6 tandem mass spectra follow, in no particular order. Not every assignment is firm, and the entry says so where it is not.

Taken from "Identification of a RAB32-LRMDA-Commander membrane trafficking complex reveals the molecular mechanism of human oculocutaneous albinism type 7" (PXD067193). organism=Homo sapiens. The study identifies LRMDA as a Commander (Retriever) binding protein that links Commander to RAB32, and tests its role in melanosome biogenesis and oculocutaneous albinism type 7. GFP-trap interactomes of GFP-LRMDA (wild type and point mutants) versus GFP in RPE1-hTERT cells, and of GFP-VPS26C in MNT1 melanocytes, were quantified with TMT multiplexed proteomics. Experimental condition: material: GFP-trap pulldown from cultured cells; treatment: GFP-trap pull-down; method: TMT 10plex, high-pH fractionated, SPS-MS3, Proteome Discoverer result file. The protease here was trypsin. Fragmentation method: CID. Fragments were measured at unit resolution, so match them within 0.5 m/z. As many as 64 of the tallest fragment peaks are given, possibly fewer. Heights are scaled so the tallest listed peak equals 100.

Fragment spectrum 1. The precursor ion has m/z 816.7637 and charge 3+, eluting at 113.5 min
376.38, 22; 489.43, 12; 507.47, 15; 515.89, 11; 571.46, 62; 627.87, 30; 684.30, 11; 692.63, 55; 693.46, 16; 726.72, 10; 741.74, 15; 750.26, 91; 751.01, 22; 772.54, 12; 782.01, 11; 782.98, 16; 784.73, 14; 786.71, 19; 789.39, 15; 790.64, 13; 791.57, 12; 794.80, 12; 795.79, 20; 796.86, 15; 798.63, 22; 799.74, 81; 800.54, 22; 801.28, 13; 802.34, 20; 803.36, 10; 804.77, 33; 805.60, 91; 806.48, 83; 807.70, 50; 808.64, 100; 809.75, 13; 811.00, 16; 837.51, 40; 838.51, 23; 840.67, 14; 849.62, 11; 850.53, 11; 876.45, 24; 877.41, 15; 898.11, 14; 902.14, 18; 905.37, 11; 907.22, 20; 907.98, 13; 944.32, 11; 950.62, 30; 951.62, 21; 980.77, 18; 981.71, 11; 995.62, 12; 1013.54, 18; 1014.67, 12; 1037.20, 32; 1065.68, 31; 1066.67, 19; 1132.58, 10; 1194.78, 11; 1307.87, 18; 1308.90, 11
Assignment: [TMT6plex]-SMQNWHQLEN[Deamidated]LSNFIK[TMT6plex] 90% or [TMT6plex]-SMQNWHQLENLSN[Deamidated]FIK[TMT6plex] 5%
Positional isomers that this scan does not fully resolve.
PTMs: a TMT 6/10/11-plex tag on the N-terminus, deamidation on N10 and a TMT 6/10/11-plex tag on K16 | Chemical formula: C104[13C]8H172N26[15N]2O31S | Residues whose order the peaks leave open: S1-W5, S12-N13
Ions assigned under the best match:
376.38, 22 [y1+]; 489.43, 12 [y2+]; 507.47, 15 [b6++]; 515.89, 11 [?]; 571.46, 62 [b7++]; 627.87, 30 [b8++]; 684.30, 11 [?]; 692.63, 55 [b9++]; 693.46, 16 [?]; 726.72, 10 [?]; 741.74, 15 [?]; 750.26, 91 [b10++]; 751.01, 22 [?]; 772.54, 12 [?]; 782.01, 11 [?]; 782.98, 16 [?]; 784.73, 14 [?]; 786.71, 19 [?]; 789.39, 15 [?]; 790.64, 13 [?]; 791.57, 12 [?]; 794.80, 12 [?]; 795.79, 20 [?]; 796.86, 15 [?]; 798.63, 22 [?]; 799.74, 81 [?]; 800.54, 22 [?]; 801.28, 13 [?]; 802.34, 20 [?]; 803.36, 10 [?]; 804.77, 33 [?]; 805.60, 91 [?]; 806.48, 83 [?]; 807.70, 50 [?]; 808.64, 100 [?]; 809.75, 13 [?]; 811.00, 16 [precursor-H2O+++]; 837.51, 40 [y5+]; 838.51, 23 [y5+ isotope]; 840.67, 14 [?]; 849.62, 11 [?]; 850.53, 11 [?]; 876.45, 24 [b5+]; 877.41, 15 [b5+ isotope]; 898.11, 14 [b13-H2O++]; 902.14, 18 [?]; 905.37, 11 [?]; 907.22, 20 [b13++]; 907.98, 13 [?]; 944.32, 11 [?]; 950.62, 30 [y6+]; 951.62, 21 [y6+ isotope]; 980.77, 18 [b14++]; 981.71, 11 [?]; 995.62, 12 [?]; 1013.54, 18 [b6+]; 1014.67, 12 [b6+ isotope]; 1037.20, 32 [b15++]; 1065.68, 31 [y7+]; 1066.67, 19 [?]; 1132.58, 10 [?]; 1194.78, 11 [y8+]; 1307.87, 18 [y9+]; 1308.90, 11 [y9+ isotope]

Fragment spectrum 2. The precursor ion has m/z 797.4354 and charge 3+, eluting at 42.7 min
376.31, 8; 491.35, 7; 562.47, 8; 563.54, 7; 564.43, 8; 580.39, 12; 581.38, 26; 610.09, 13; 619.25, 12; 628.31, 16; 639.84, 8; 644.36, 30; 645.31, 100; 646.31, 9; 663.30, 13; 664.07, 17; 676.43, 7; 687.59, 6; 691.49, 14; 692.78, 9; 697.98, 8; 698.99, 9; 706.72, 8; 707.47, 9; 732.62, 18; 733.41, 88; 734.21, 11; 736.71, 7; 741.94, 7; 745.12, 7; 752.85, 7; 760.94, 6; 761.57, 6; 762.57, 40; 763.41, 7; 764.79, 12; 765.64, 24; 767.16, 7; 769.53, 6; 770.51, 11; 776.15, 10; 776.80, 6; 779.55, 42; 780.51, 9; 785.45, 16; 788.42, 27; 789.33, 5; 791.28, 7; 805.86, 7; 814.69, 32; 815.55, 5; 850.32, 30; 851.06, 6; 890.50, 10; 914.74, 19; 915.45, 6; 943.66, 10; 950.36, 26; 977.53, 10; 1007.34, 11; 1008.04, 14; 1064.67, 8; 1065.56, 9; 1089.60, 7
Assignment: [TMT6plex]-HHPPVLVSSAASSQAEADK[TMT6plex] selected as M+1 99%
PTMs: a TMT 6/10/11-plex tag on the N-terminus and a TMT 6/10/11-plex tag on K19 | Chemical formula: C98[13C]8H171N27[15N]2O33 | Residues whose order the peaks leave open: H1-H2, P3-A11
Ions assigned:
376.31, 8 [y1+]; 491.35, 7 [y2+]; 562.47, 8 [y3+]; 563.54, 7 [?]; 564.43, 8 [?]; 580.39, 12 [?]; 581.38, 26 [?]; 610.09, 13 [?]; 619.25, 12 [?]; 628.31, 16 [?]; 639.84, 8 [?]; 644.36, 30 [?]; 645.31, 100 [?]; 646.31, 9 [?]; 663.30, 13 [b11++]; 664.07, 17 [?]; 676.43, 7 [?]; 687.59, 6 [?]; 691.49, 14 [y4+]; 692.78, 9 [?]; 697.98, 8 [b12-H2O++]; 698.99, 9 [?]; 706.72, 8 [?]; 707.47, 9 [?]; 732.62, 18 [?]; 733.41, 88 [?]; 734.21, 11 [?]; 736.71, 7 [?]; 741.94, 7 [?]; 745.12, 7 [?]; 752.85, 7 [?]; 760.94, 6 [?]; 761.57, 6 [?]; 762.57, 40 [y5+]; 763.41, 7 [y5+ isotope]; 764.79, 12 [?]; 765.64, 24 [?]; 767.16, 7 [?]; 769.53, 6 [?]; 770.51, 11 [?]; 776.15, 10 [?]; 776.80, 6 [?]; 779.55, 42 [b5-H2O+]; 780.51, 9 [b5-H2O+ isotope]; 785.45, 16 [?]; 788.42, 27 [?]; 789.33, 5 [?]; 791.28, 7 [precursor-H2O+++]; 805.86, 7 [?]; 814.69, 32 [b14++]; 815.55, 5 [?]; 850.32, 30 [b15++]; 851.06, 6 [?]; 890.50, 10 [y6+]; 914.74, 19 [b16++]; 915.45, 6 [?]; 943.66, 10 [y17++]; 950.36, 26 [b17++]; 977.53, 10 [y7+]; 1007.34, 11 [?]; 1008.04, 14 [?]; 1064.67, 8 [y8+]; 1065.56, 9 [?]; 1089.60, 7 [?]

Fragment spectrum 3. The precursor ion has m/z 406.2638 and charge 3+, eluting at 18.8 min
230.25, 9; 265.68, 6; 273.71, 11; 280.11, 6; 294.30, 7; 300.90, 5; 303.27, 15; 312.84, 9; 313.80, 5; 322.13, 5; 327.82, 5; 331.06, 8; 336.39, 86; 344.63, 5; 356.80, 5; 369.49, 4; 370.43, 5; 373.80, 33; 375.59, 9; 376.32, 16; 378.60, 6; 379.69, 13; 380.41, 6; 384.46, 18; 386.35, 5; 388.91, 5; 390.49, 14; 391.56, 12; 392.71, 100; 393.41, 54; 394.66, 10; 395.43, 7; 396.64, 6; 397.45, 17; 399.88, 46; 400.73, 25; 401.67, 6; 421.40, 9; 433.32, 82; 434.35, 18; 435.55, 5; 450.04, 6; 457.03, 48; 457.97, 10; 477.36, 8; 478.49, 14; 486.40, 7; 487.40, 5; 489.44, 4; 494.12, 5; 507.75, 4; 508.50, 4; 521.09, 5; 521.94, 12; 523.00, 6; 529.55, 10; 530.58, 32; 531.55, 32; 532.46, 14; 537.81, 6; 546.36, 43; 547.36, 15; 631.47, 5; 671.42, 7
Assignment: K[TMT6plex]QNALGK[TMT6plex] 50% or [TMT6plex]-KQNALGK[TMT6plex] 5% or other 45%
Positional isomers that this scan does not fully resolve.
Ions assigned under the best match:
230.25, 9 [?]; 265.68, 6 [?]; 273.71, 11 [y3++]; 280.11, 6 [?]; 294.30, 7 [?]; 300.90, 5 [?]; 303.27, 15 [?]; 312.84, 9 [?]; 313.80, 5 [?]; 322.13, 5 [?]; 327.82, 5 [?]; 331.06, 8 [?]; 336.39, 86 [b4++]; 344.63, 5 [?]; 356.80, 5 [?]; 369.49, 4 [?]; 370.43, 5 [?]; 373.80, 33 [?]; 375.59, 9 [?]; 376.32, 16 [y1+]; 378.60, 6 [?]; 379.69, 13 [?]; 380.41, 6 [?]; 384.46, 18 [?]; 386.35, 5 [?]; 388.91, 5 [?]; 390.49, 14 [?]; 391.56, 12 [?]; 392.71, 100 [b5++]; 393.41, 54 [?]; 394.66, 10 [?]; 395.43, 7 [?]; 396.64, 6 [?]; 397.45, 17 [?]; 399.88, 46 [?]; 400.73, 25 [?]; 401.67, 6 [?]; 421.40, 9 [b6++]; 433.32, 82 [y2+]; 434.35, 18 [y2+ isotope]; 435.55, 5 [?]; 450.04, 6 [?]; 457.03, 48 [?]; 457.97, 10 [?]; 477.36, 8 [?]; 478.49, 14 [?]; 486.40, 7 [b2+]; 487.40, 5 [?]; 489.44, 4 [?]; 494.12, 5 [?]; 507.75, 4 [?]; 508.50, 4 [?]; 521.09, 5 [?]; 521.94, 12 [?]; 523.00, 6 [?]; 529.55, 10 [?]; 530.58, 32 [?]; 531.55, 32 [?]; 532.46, 14 [?]; 537.81, 6 [?]; 546.36, 43 [y3+]; 547.36, 15 [y3+ isotope]; 631.47, 5 [?]; 671.42, 7 [b4+]

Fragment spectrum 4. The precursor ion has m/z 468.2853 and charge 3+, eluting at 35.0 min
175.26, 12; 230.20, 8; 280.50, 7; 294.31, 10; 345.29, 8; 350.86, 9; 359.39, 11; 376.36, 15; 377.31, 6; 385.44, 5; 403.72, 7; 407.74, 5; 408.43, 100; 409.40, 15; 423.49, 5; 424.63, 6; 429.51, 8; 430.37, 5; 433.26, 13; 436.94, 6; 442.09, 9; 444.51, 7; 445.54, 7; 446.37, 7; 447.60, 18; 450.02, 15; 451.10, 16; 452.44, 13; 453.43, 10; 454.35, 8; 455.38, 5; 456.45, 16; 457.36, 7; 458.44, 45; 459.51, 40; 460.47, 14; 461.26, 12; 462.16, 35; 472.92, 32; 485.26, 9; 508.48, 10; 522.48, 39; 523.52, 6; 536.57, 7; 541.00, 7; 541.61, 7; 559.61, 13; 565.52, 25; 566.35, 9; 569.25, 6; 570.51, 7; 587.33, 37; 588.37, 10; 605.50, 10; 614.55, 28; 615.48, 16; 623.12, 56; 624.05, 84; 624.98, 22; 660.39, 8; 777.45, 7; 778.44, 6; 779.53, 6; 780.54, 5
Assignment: [TMT6plex]-K[TMT6plex]IDEVPSR selected as M+1 35% or [TMT6plex]-K[TMT6plex]VQ[Deamidated]EVQGR 15% or other 50%
More than one peptide fits the precursor and some of the fragments.
Ions assigned under the best match:
175.26, 12 [y1+]; 230.20, 8 [?]; 280.50, 7 [?]; 294.31, 10 [y5++ or b1++]; 345.29, 8 [?]; 350.86, 9 [b2++]; 359.39, 11 [y3+]; 376.36, 15 [?]; 377.31, 6 [?]; 385.44, 5 [?]; 403.72, 7 [?]; 407.74, 5 [?]; 408.43, 100 [y7++ or b3++]; 409.40, 15 [?]; 423.49, 5 [?]; 424.63, 6 [?]; 429.51, 8 [?]; 430.37, 5 [?]; 433.26, 13 [?]; 436.94, 6 [?]; 442.09, 9 [?]; 444.51, 7 [?]; 445.54, 7 [?]; 446.37, 7 [?]; 447.60, 18 [?]; 450.02, 15 [?]; 451.10, 16 [?]; 452.44, 13 [?]; 453.43, 10 [?]; 454.35, 8 [?]; 455.38, 5 [?]; 456.45, 16 [?]; 457.36, 7 [?]; 458.44, 45 [y4+]; 459.51, 40 [?]; 460.47, 14 [?]; 461.26, 12 [?]; 462.16, 35 [precursor-H2O+++]; 472.92, 32 [b4++]; 485.26, 9 [?]; 508.48, 10 [?]; 522.48, 39 [b5++]; 523.52, 6 [?]; 536.57, 7 [?]; 541.00, 7 [?]; 541.61, 7 [?]; 559.61, 13 [a1+]; 565.52, 25 [?]; 566.35, 9 [?]; 569.25, 6 [?]; 570.51, 7 [?]; 587.33, 37 [y5+]; 588.37, 10 [y5+ isotope]; 605.50, 10 [b7-H2O++]; 614.55, 28 [b7++]; 615.48, 16 [?]; 623.12, 56 [?]; 624.05, 84 [?]; 624.98, 22 [?]; 660.39, 8 [?]; 777.45, 7 [?]; 778.44, 6 [?]; 779.53, 6 [?]; 780.54, 5 [?]

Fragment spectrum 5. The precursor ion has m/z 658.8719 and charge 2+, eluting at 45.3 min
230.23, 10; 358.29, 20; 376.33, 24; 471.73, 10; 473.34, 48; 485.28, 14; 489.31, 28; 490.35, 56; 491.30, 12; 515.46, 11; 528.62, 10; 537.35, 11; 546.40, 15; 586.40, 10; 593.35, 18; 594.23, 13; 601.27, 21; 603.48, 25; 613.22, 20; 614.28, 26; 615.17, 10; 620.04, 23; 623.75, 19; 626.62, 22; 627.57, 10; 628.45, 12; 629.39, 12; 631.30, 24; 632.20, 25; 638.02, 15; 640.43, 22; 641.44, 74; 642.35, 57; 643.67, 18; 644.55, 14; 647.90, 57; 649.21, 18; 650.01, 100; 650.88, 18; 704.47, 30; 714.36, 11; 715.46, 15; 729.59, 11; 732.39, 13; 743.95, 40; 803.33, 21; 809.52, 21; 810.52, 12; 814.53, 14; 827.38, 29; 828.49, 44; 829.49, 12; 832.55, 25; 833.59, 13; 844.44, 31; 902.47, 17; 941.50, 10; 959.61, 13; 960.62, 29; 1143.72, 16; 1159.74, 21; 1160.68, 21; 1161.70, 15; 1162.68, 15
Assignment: NELQQTINK[TMT6plex] 99%
PTMs: a TMT 6/10/11-plex tag on K9 | Chemical formula: C53[13C]4H98N15[15N]O19 | Residues whose order the peaks leave open: N1-E2
Ions assigned:
230.23, 10 [?]; 358.29, 20 [y1-H2O+]; 376.33, 24 [y1+]; 471.73, 10 [?]; 473.34, 48 [y2-NH3+]; 485.28, 14 [b4+]; 489.31, 28 [?]; 490.35, 56 [y2+]; 491.30, 12 [y2+ isotope]; 515.46, 11 [?]; 528.62, 10 [?]; 537.35, 11 [y7++]; 546.40, 15 [?]; 586.40, 10 [y3-NH3+]; 593.35, 18 [?]; 594.23, 13 [?]; 601.27, 21 [?]; 603.48, 25 [y3+]; 613.22, 20 [?]; 614.28, 26 [?]; 615.17, 10 [?]; 620.04, 23 [?]; 623.75, 19 [?]; 626.62, 22 [?]; 627.57, 10 [?]; 628.45, 12 [?]; 629.39, 12 [?]; 631.30, 24 [?]; 632.20, 25 [?]; 638.02, 15 [?]; 640.43, 22 [?]; 641.44, 74 [?]; 642.35, 57 [?]; 643.67, 18 [?]; 644.55, 14 [?]; 647.90, 57 [?]; 649.21, 18 [?]; 650.01, 100 [precursor-H2O++]; 650.88, 18 [?]; 704.47, 30 [y4+]; 714.36, 11 [b6+]; 715.46, 15 [?]; 729.59, 11 [?]; 732.39, 13 [?]; 743.95, 40 [?]; 803.33, 21 [?]; 809.52, 21 [b7-H2O+]; 810.52, 12 [b7-H2O+ isotope]; 814.53, 14 [y5-H2O+]; 827.38, 29 [b7+]; 828.49, 44 [?]; 829.49, 12 [?]; 832.55, 25 [y5+]; 833.59, 13 [y5+ isotope]; 844.44, 31 [?]; 902.47, 17 [?]; 941.50, 10 [b8+]; 959.61, 13 [?]; 960.62, 29 [y6+]; 1143.72, 16 [?]; 1159.74, 21 [?]; 1160.68, 21 [?]; 1161.70, 15 [?]; 1162.68, 15 [?]

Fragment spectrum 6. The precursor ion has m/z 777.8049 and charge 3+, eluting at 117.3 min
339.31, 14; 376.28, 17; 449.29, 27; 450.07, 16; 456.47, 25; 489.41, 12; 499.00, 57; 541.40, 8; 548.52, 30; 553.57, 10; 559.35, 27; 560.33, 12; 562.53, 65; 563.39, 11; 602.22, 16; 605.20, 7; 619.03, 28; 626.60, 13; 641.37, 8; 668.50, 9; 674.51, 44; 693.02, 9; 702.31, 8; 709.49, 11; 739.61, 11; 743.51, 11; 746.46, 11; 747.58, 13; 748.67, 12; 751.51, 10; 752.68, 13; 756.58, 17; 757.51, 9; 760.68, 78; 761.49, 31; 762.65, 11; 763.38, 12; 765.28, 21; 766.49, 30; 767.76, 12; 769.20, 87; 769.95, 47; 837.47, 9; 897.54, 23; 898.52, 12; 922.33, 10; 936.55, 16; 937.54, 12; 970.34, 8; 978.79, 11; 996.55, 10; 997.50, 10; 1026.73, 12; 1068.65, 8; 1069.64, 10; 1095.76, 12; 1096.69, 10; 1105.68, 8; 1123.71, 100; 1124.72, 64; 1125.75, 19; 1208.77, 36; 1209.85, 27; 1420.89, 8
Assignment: [TMT6plex]-DITPLQVVLPN[Deamidated]TALHLK[TMT6plex] 98%
PTMs: a TMT 6/10/11-plex tag on the N-terminus, deamidation on N11 and a TMT 6/10/11-plex tag on K17 | Chemical formula: C102[13C]8H185N23[15N]2O29 | Residues whose order the peaks leave open: D1-T3, P4-Q6, T12-A13, L14-H15
Ions assigned:
339.31, 14 [?]; 376.28, 17 [y1+]; 449.29, 27 [?]; 450.07, 16 [?]; 456.47, 25 [y6++]; 489.41, 12 [y2+]; 499.00, 57 [b7++]; 541.40, 8 [b3-H2O+]; 548.52, 30 [b8++]; 553.57, 10 [?]; 559.35, 27 [b3+]; 560.33, 12 [b3+ isotope]; 562.53, 65 [y8++]; 563.39, 11 [?]; 602.22, 16 [?]; 605.20, 7 [b9++]; 619.03, 28 [y9++]; 626.60, 13 [?]; 641.37, 8 [?]; 668.50, 9 [y10++]; 674.51, 44 [?]; 693.02, 9 [?]; 702.31, 8 [?]; 709.49, 11 [?]; 739.61, 11 [y4+]; 743.51, 11 [?]; 746.46, 11 [?]; 747.58, 13 [?]; 748.67, 12 [?]; 751.51, 10 [b5-H2O+]; 752.68, 13 [b12-H2O++]; 756.58, 17 [?]; 757.51, 9 [?]; 760.68, 78 [?]; 761.49, 31 [?]; 762.65, 11 [?]; 763.38, 12 [?]; 765.28, 21 [?]; 766.49, 30 [?]; 767.76, 12 [?]; 769.20, 87 [?]; 769.95, 47 [?]; 837.47, 9 [?]; 897.54, 23 [b6+]; 898.52, 12 [b6+ isotope]; 922.33, 10 [b15++]; 936.55, 16 [?]; 937.54, 12 [?]; 970.34, 8 [b16-NH3++]; 978.79, 11 [b16++]; 996.55, 10 [b7+]; 997.50, 10 [?]; 1026.73, 12 [y7+]; 1068.65, 8 [?]; 1069.64, 10 [?]; 1095.76, 12 [b8+]; 1096.69, 10 [b8+ isotope]; 1105.68, 8 [y8-H2O+]; 1123.71, 100 [y8+]; 1124.72, 64 [y8+ isotope]; 1125.75, 19 [?]; 1208.77, 36 [b9+]; 1209.85, 27 [b9+ isotope]; 1420.89, 8 [b11+]